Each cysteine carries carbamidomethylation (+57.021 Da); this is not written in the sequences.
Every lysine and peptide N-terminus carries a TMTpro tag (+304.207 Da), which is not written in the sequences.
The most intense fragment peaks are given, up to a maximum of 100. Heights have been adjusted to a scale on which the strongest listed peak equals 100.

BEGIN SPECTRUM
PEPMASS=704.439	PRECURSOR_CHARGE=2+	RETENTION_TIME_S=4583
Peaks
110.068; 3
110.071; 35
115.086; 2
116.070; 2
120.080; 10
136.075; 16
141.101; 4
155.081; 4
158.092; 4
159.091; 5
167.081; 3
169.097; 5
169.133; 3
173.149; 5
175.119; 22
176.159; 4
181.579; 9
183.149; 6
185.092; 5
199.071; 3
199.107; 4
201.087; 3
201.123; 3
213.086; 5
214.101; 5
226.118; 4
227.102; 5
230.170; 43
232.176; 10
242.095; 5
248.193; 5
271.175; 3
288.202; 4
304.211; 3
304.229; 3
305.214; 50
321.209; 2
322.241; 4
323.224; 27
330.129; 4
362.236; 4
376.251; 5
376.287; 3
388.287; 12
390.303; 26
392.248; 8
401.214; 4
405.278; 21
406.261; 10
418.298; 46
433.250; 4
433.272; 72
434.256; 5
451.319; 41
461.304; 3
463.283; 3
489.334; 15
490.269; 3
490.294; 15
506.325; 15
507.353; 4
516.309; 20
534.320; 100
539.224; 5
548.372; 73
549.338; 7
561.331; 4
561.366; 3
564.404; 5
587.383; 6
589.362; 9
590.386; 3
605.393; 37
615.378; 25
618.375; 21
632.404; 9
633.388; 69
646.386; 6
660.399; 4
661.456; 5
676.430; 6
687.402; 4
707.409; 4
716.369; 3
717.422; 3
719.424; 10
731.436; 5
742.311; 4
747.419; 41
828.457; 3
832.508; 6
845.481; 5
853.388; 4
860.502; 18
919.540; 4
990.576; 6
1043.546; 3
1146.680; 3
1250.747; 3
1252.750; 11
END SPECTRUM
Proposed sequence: IAEELPK
Estimated confidence: near certain
Modified residues: only the fixed ones
Calculated mass: 1406.8630 Da
Share of listed intensity explained: 30%
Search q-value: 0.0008
From protein: Exosome complex component 10 (Exosc10, P56960)
Order taken from the database: none
Explained peaks: y(1) +K at 451.319, y(2) +P at 548.372, y(3) +L at 661.456, y(5) +EE at 919.540, y(6) +A at 990.576, b(1) +I at 418.298, b(2) +A at 489.334, b(3) +E at 618.375, b(4) +E at 747.419, b(5) +L at 860.502, a(1) at 390.303, a(3) at 590.386, a(4) at 719.424, a(5) at 832.508, AEE internal at 330.129, tag ion at 305.214
Probable co-eluting peptide: IMASSPDM[+15.9949]DQATVSALR, charge 3, m/z 705.03; its peaks: y(1) at 175.119, y(2) at 288.202, b(2) at 549.338, y(6) at 646.386, b(4) at 707.409, y(7) at 717.422, y(8) at 845.481

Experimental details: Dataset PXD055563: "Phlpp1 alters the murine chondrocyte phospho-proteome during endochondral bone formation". Sampled organism(s): Mus musculus. The sample: material: chondrocytes; extract: total protein (unenriched); fraction: 02. Digestion: trypsin. Data were collected on Orbitrap Fusion Lumos.